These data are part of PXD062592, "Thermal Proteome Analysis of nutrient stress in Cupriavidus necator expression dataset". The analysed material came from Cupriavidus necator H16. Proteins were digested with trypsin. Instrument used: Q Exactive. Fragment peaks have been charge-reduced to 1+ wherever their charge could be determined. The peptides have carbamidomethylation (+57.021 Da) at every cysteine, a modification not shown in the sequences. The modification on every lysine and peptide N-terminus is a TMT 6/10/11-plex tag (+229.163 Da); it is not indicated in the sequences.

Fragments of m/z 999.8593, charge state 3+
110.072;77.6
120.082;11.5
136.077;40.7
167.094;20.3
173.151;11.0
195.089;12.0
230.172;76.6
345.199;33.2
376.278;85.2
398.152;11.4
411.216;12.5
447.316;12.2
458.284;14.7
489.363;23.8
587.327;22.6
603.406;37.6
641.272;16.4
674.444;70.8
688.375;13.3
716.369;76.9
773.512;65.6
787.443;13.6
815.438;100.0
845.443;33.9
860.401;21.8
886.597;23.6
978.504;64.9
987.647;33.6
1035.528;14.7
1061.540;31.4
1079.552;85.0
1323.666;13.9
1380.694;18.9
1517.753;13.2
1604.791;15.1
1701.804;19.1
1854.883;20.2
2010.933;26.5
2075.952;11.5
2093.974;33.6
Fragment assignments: imm(H) at 110.07 | imm(F) at 120.08 | imm(Y) at 136.08 | GH-CO internal at 167.09 | GH internal at 195.09 | tag ion at 230.17 | b1+ at 345.20 | y1+ at 376.28 | b2+ at 458.28 | y2+ at 489.36 | b3+ at 587.33 | y3+ at 603.41 | PFGHSD internal at 641.27 | y4+ at 674.44 | a4+ at 688.38 | b4+ at 716.37 | y5+ at 773.51 | a5+ at 787.44 | b5+ at 815.44 | y6+ at 886.60 | b6+ at 978.50 | y7+ at 987.65 | b7-H2O+ at 1061.54 | b7+ at 1079.55 | b9+ at 1323.67 | b10+ at 1380.69 | b11+ at 1517.75 | b12+ at 1604.79 | b13-H2O+ at 1701.80 | b15+ at 2010.93 | b16-H2O+ at 2093.97
Proposed sequence: DIEEVYTPFGHSDYQTIVANIK
ID confidence: 99%
Calculated mass: 2996.5537 Da | Mass error: +0.8 ppm | Explained intensity: 89% | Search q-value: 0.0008